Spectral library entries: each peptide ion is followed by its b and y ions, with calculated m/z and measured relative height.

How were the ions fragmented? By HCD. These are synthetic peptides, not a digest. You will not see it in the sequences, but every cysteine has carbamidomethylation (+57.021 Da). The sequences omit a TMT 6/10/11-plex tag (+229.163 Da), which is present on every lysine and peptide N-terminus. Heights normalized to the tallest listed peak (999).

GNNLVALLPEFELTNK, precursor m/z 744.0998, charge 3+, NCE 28
352.7289		24 [y4²⁺]
376.2757		219 [y1]
490.3187		500 [y2]
490.7843		37 [y6²⁺]
515.2775		49 [b3]
591.3663		719 [y3]
603.8320		804 [y8²⁺]
628.3616		158 [b4]
660.3741		110 [y9²⁺]
704.4504		317 [y4]
727.4300		195 [b5]
798.4671		756 [b6]
833.4930		195 [y5]
911.5512		694 [b7]
980.5614		122 [y6]
1024.6353		999 [b8]
1109.6040		37 [y7]
1206.6567		853 [y8]
1250.7306		37 [b10]
1319.7408		37 [y9]

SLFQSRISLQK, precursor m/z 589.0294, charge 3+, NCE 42
317.2022		509 [b1]
376.2757		999 [y1]
430.2863		859 [b2]
474.7769		330 [b6²⁺]
504.3343		739 [y2]
530.8375		80 [y7²⁺]
574.8349		110 [b8²⁺]
577.3547		829 [b3]
594.8668		70 [y8²⁺]
617.4184		360 [y3]
631.3770		60 [b9²⁺]
668.4009		130 [y9²⁺]
695.4062		170 [b10²⁺]
704.4504		939 [y4]
705.4133		609 [b4]
724.9430		140 [y10²⁺]
792.4453		200 [b5]
817.5345		310 [y5]

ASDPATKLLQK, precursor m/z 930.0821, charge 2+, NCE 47
301.2073		310 [b1]
376.2757		220 [y1]
388.2393		180 [b2]
503.2663		999 [b3]
504.3343		110 [y2]
565.3345		50 [b7²⁺]
600.3190		50 [b4]
617.4184		110 [y3]
671.3562		80 [b5]
730.5024		60 [y4]
772.4039		60 [b6]
1129.6617		70 [b7]

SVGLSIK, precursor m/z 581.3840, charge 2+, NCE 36
317.2022		969 [b1]
376.2757		999 [y1]
416.2707		579 [b2]
473.2921		500 [b3]
489.3598		350 [y2]
576.3918		919 [y3]
586.3762		619 [b4]
673.4082		679 [b5]
689.4759		240 [y4]
746.4974		899 [y5]
786.4922		310 [b6]
845.5658		500 [y6]

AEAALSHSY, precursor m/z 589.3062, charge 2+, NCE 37
182.0812		50 [y1]
269.1132		50 [y2]
301.2073		70 [b1]
406.1721		80 [y3]
430.2499		160 [b2]
455.2532		50 [b7²⁺]
493.2041		20 [y4]
498.7692		110 [b8²⁺]
501.2870		350 [b3]
572.3242		999 [b4]
685.4082		819 [b5]
772.4402		909 [b6]

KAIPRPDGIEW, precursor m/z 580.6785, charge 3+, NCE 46
205.0972		440 [y1]
294.2177		350 [b1²⁺]
329.7362		689 [b2²⁺]
386.2783		999 [b3²⁺]
434.8047		120 [b4²⁺]
512.8552		100 [b5²⁺]
587.4281		539 [b1]
618.8951		649 [b7²⁺]
647.4058		250 [b8²⁺]
658.4652		569 [b2]
703.9478		60 [b9²⁺]
716.3250		130 [y6]
771.5493		460 [b3]
969.4789		250 [y8]
1153.6000		110 [y10]

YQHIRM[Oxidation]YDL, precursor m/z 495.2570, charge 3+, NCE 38
132.1019		330 [y1]
247.1288		93 [y2]
329.6791		319 [b3²⁺]
386.2212		62 [b4²⁺]
393.2336		402 [b1]
464.2717		402 [b5²⁺]
521.2921		999 [b2]
537.7894		103 [b6²⁺]
619.3211		41 [b7²⁺]
658.3510		371 [b3]
676.8346		185 [b8²⁺]
713.3287		72 [y5]
771.4351		72 [b4]
826.4128		62 [y6]

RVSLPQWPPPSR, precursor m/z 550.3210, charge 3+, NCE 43
175.1190		240 [y1]
193.6393		50 [b1²⁺]
228.6319		160 [y4²⁺]
262.1510		20 [y2]
277.1583		130 [y5²⁺]
286.6895		130 [b3²⁺]
343.2315		80 [b4²⁺]
359.2037		250 [y3]
386.2713		80 [b1]
391.7579		340 [b5²⁺]
455.7872		559 [b6²⁺]
456.2565		649 [y4]
548.8269		90 [b7²⁺]
553.3093		999 [y5]
572.3718		70 [b3]
597.3533		20 [b8²⁺]
685.4558		130 [b4]
739.3886		130 [y6]
782.5086		40 [b5]
867.4471		30 [y7]
910.5671		250 [b6]
964.4999		30 [y8]
1096.6465		10 [b7]